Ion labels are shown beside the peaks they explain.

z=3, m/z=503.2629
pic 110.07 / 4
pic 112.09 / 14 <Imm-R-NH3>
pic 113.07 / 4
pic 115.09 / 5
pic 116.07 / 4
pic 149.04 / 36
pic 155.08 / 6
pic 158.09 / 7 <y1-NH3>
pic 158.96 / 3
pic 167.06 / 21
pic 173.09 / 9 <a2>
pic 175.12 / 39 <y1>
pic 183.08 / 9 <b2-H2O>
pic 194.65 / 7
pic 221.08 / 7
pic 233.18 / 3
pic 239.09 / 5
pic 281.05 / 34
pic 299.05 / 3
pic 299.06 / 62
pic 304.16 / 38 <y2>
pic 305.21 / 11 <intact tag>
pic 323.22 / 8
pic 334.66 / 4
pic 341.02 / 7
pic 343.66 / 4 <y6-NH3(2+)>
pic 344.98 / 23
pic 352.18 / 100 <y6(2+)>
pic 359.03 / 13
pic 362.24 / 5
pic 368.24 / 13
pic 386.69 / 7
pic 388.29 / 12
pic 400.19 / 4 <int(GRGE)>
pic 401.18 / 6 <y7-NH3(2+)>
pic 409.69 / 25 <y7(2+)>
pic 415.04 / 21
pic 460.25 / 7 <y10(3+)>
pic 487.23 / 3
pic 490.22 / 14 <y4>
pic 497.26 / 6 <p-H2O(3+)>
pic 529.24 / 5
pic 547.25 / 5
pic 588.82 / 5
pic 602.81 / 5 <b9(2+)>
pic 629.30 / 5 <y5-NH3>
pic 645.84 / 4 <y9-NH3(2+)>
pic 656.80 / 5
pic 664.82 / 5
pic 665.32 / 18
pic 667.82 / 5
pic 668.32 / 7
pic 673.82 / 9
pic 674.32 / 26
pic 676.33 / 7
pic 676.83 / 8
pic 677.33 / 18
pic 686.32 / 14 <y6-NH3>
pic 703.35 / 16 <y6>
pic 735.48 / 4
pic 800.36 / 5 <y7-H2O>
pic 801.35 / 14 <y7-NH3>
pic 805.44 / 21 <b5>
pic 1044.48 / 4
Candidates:
* EAGK(tmtpro)DGRGEER | 99%
Mods: a TMTpro tag on K4
Molecular formula: C54[13C]7H103N19[15N]2O23
Precursor mass error: -2.8 ppm
Matched intensity: 46%
Taxon: Homo sapiens
Neutral mass: 1506.767 Da

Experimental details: Sample species: Homo sapiens. Proteins were proteolysed with trypsin. Fragmentation by HCD; spectra measured on Orbitrap Exploris 480.